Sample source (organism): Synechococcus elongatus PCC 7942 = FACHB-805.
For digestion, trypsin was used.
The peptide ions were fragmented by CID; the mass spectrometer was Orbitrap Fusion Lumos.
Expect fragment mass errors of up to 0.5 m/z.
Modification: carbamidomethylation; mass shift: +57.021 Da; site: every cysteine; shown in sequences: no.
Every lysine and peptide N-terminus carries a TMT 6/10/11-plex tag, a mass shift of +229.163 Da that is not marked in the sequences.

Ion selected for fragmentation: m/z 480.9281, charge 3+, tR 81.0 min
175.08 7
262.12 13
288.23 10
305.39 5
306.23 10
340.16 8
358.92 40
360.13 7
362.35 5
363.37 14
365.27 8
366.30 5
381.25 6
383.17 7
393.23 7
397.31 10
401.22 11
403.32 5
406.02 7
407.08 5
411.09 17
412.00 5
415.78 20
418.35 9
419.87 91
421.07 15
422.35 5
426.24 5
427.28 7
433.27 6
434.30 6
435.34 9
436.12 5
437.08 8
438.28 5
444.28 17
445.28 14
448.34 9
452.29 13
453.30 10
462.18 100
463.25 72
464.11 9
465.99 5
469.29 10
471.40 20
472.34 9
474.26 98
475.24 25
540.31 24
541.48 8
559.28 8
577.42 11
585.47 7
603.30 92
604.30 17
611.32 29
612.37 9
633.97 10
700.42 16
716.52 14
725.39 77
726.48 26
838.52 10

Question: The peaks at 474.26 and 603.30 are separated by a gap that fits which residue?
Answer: The interval measures 129.04 and matches glutamate (E), residue mass 129.04.

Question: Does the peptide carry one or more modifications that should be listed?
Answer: Nope.

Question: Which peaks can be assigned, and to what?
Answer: 175.08 (y1), 288.23 (y2), 358.92 (y6 2+), 365.27 (a1), 393.23 (b1), 415.78 (y7 2+), 419.87 (b5 2+), 474.26 (y4), 475.24 (y4 13C), 540.31 (b2), 541.48 (b2 13C), 577.42 (b8 2+), 603.30 (y5), 604.30 (y5 13C), 611.32 (b3), 612.37 (b3 13C), 633.97 (b9 2+), 716.52 (y6), 725.39 (b4), 726.48 (b4 13C), 838.52 (b5)

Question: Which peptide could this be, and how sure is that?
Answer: YFANLEDAIR
Probability: 99%
Next best: nothing close

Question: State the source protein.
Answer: DNA-directed RNA polymerase subunit gamma (rpoC1, P42079), residues 533 to 542; it is shared, with other genes numbering 1.

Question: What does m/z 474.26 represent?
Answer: At m/z 474.26 the ion is y4, which denotes the last 4 residues (DAIR), charge 1+.